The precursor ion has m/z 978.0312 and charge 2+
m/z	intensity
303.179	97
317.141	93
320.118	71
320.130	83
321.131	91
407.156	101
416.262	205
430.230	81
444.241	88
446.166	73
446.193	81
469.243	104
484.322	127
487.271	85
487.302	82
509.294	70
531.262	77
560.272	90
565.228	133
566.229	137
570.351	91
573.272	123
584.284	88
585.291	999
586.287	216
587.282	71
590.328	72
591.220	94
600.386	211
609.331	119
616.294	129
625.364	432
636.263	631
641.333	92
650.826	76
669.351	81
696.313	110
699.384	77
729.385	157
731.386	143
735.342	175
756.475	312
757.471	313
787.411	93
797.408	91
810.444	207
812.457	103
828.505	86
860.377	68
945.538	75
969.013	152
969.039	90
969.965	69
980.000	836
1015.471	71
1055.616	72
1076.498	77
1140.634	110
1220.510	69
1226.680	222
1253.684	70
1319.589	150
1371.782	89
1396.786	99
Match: IESTQGLGNDLAGVLALQR 99%
Calculated mass: 1954.0484 Da | Share of listed intensity explained: 18% | Source protein: Spectrin beta chain, non-erythrocytic 2 (SPTBN2, O15020) | Residues the ladder does not order: I1-Q5, G8-N9, L11-A12, G13-V14, Q18-R19
Matched peaks: y2 at 303.18 | y3 at 416.26 | y4 at 487.30 | y5 at 600.39 | b6 at 616.29 | b7 at 729.39 | y7 at 756.48 | p-H2O(2+) at 969.04 | b10 at 1015.47 | y10 at 1055.62 | y12 at 1226.68 | y14 at 1396.79

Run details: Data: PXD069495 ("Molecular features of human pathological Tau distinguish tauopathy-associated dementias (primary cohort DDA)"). Sampled organism(s): Homo sapiens. Enzyme used for proteolysis: trypsin. Spectra from timsTOF Pro.